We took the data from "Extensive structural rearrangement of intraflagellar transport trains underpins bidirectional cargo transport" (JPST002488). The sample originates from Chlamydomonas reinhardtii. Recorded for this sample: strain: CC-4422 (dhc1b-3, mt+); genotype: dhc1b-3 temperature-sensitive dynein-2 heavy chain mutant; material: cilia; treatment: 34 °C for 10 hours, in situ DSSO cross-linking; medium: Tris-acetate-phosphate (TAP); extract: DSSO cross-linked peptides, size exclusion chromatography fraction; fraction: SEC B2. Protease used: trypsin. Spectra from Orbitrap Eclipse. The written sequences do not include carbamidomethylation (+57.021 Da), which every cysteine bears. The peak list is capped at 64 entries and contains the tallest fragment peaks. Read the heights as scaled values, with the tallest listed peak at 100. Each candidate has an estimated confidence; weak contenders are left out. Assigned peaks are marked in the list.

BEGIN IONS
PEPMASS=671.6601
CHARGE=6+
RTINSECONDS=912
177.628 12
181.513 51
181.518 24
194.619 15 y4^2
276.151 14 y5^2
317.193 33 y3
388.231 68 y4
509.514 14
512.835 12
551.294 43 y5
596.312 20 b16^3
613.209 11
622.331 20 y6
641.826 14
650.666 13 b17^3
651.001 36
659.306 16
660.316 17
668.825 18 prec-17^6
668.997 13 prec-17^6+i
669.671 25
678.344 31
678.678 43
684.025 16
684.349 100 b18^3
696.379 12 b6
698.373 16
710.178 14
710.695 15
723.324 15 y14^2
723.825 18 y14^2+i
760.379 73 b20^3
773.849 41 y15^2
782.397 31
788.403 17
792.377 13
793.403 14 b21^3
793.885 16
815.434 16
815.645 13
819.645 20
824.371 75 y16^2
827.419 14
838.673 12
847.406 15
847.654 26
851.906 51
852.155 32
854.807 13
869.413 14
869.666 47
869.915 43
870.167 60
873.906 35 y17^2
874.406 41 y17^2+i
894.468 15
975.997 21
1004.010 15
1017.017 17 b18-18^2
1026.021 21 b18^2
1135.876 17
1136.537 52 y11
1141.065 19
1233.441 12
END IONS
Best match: NAREPKPPAEERPQSVYTPMVTTDGHPNSSEAYAAAR - probable, 90%
Modifications: none
Molecular formula: C171H266N52O59S
Mass error: +0.9 ppm
Explained intensity: 46%
Bonds covered: 13 of 36
Species: Chlamydomonas reinhardtii
Neutral mass: 4023.917 Da